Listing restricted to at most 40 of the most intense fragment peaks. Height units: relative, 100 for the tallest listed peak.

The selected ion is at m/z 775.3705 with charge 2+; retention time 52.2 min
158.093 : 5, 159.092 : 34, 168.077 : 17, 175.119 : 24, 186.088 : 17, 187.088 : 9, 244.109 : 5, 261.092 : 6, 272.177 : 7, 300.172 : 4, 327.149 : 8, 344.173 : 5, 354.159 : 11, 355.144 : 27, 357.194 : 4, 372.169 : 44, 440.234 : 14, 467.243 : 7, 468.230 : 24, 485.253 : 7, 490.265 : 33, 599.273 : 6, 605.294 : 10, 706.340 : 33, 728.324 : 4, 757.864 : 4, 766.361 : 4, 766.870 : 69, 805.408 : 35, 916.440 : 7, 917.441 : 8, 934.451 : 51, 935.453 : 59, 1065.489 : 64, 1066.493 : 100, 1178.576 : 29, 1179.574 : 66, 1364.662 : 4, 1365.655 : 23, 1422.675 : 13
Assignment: QGWLMEVTDSLDR (0.99)
Modifications: none; Precursor error: +1.4 ppm; Backbone bonds with an ion: 9 of 12; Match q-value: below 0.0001; From protein: Urocanate hydratase (Uroc1, Q8VC12); Protein's organism: Mus musculus; Observed mass: 1548.726 Da
Fragment annotation: 158.093 [a2], 159.092 [Imm-W], 168.077 [b2-18], 175.119 [y1], 186.088 [b2], 244.109 [int. GW], 261.092 [int. ME], 272.177 [int. WL-28], 300.172 [int. WL], 344.173 [a3], 354.159 [b3-18], 355.144 [b3-17], 357.194 [int. GWL], 372.169 [b3], 467.243 [b4-18], 468.230 [b4-17], 485.253 [b4], 490.265 [y4], 599.273 [b5-17], 605.294 [y5], 706.340 [y6], 766.361 [precursor-18^2], 805.408 [y7], 916.440 [y8-18], 934.451 [y8], 935.453 [y8 iso1], 1065.489 [y9], 1178.576 [y10], 1364.662 [y11]

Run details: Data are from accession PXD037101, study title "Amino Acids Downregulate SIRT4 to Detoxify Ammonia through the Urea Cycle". The sample originates from Mus musculus. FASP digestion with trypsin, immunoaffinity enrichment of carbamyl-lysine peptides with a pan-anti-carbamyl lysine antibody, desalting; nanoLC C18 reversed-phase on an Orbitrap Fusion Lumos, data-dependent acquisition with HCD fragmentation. Conditions of this sample: material: liver; extract: carbamyl-lysine peptide immunoenrichment. Digestion of the proteins employed trypsin. The fragmentation method was HCD, and the measurements were made on Orbitrap Fusion Lumos.